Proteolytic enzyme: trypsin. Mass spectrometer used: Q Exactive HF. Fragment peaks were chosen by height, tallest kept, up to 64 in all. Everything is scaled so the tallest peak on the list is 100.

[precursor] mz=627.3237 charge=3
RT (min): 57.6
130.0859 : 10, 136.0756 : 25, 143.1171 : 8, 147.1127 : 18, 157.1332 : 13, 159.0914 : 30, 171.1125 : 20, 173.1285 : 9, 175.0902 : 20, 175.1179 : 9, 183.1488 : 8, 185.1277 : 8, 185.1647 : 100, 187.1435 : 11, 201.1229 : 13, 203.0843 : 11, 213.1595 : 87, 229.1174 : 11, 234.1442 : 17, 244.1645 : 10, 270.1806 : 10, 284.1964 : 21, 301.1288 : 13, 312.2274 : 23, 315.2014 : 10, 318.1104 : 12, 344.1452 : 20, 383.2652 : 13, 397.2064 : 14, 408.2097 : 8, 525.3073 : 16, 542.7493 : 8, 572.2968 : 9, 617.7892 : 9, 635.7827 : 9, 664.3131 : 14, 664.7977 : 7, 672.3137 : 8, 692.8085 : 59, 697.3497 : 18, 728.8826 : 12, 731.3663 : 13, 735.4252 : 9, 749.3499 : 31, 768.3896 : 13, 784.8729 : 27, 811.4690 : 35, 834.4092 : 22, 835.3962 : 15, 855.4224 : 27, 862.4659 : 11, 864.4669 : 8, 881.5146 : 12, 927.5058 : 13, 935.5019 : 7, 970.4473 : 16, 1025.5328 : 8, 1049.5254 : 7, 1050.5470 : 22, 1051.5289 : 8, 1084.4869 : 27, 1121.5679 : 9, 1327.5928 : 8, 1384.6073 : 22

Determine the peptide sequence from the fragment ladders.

Neutral precursor mass: 1878.949 Da, from m/z 627.3237 at charge 3+.

Start at 19.018 (water plus a proton) and follow the y series from the C-terminus:
y1 147.1127: +128.0949 = K
y2 234.1442: +87.0315 = S
y3 397.2064: +163.0622 = Y
y4 525.3073: +128.1009 = K
y6 697.3497: +172.0424 = tentatively D + G, order unknown
y7 768.3896: +71.0399 = A
y8 855.4224: +87.0328 = S
y9 970.4473: +115.0249 = D
y10 1084.4869: +114.0396 = N
y12 1327.5928: +243.1059 = tentatively D + K, or G + W, order unknown
y13 1384.6073: +57.0145 = G
Gap from the last y ion to MH+: 495.35 = unidentified residues

b series from the N-terminal end, starting value H+ (1.007):
b2 213.1595: +212.1522 = tentatively L/I + V, order unknown
b3 312.2274: +99.0679 = V
b4 383.2652: +71.0378 = A
b(n) 1025.5328: +642.2676 = unidentified residues

b 383.2652 plus y 1384.6073 differs from the neutral mass plus two protons by 113.09 = L/I

The steps fix <gap 212.1522>VALG<gap 243.1059>NDSA<gap 172.0424>KYSK, where a mass stands for residues that they leave open. Any L could be I.

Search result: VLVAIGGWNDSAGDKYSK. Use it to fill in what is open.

212.1522: VL, 212.152 by calculation
243.1059: GW, 243.101 by calculation
172.0424: GD, 172.048 by calculation
Total: 1878.948 Da calculated, 1878.949 Da from the precursor.

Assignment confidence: firm
Interpreted peaks: 185.1647 a2+, 213.1595 b2+, 692.8085 y13++, 749.3499 y14++, 159.0914 immonium W, 784.8729 y15++, 855.4224 y8+, 1084.4869 y10+, 136.0756 immonium Y, 312.2274 b3+, 1384.6073 y13+, 834.4092 y16++, 284.1964 int. LVA, 171.1125 int. VA, 697.3497 y6+, 147.1127 y1+, 234.1442 y2+, 970.4473 y9+, 525.3073 y4+, 397.2064 y3+, 383.2652 b4+, 157.1332 int. AI-CO, 768.3896 y7+, 301.1288 int. WN, 130.0859 y1-NH3+, 635.7827 y11++, 542.7493 y10++, 143.1171 int. VA-CO, 1025.5328 b10+, 185.1277 int. AI, 1327.5928 y12+